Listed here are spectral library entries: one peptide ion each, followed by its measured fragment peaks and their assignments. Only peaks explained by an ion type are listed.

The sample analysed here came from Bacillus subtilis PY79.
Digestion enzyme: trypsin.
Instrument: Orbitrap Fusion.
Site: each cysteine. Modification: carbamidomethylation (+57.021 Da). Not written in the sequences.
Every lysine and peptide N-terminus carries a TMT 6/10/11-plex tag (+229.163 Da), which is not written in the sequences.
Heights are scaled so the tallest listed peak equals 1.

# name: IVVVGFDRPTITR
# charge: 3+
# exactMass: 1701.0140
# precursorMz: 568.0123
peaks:
  112.087: 0.068 "imm(R-NH3)"
  120.081: 0.259 "imm(F)"
  158.093: 0.074 "y1-NH3"
  175.119: 0.493 "y1"
  186.126: 0.081 "y3-H2O^2"
  230.171: 1.000 "cleaved tag"
  259.141: 0.076 "y2-NH3"
  294.180: 0.074 "y5^2"
  315.260: 0.198 "a1"
  343.255: 0.398 "b1"
  372.231: 0.234 "y6^2"
  442.324: 0.659 "b2"
  541.393: 0.673 "b3"
  587.354: 0.607 "y5"
  640.461: 0.201 "b4"
  697.484: 0.234 "b5"
  726.430: 0.086 "y6-NH3"
  764.456: 0.092 "b12^2"
  841.457: 0.097 "y7-NH3"
  959.572: 0.120 "b7"
  1045.547: 0.114 "y9-NH3"
  1144.615: 0.059 "y10-NH3"
How sure: 99%

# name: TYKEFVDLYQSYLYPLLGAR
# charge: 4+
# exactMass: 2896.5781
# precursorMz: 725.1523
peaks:
  120.081: 0.199 "imm(F)"
  136.076: 0.273 "imm(Y)"
  175.120: 0.054 "y1"
  230.171: 0.492 "cleaved tag"
  490.797: 0.049 "b4^2"
  626.399: 0.166 "y6"
  789.466: 0.124 "y7"
  902.549: 0.079 "y8"
  1065.609: 0.044 "y9"
  1127.654: 0.060 "b5"
  1152.646: 0.041 "y10"
  1226.724: 0.046 "b6"
  1341.739: 1.000 "b7"
  1454.835: 0.319 "b8"
  1589.911: 0.077 "a9"
  1617.901: 0.192 "b9"
  1745.964: 0.068 "b10"
  1814.979: 0.166 "b11-H2O"
How sure: 99%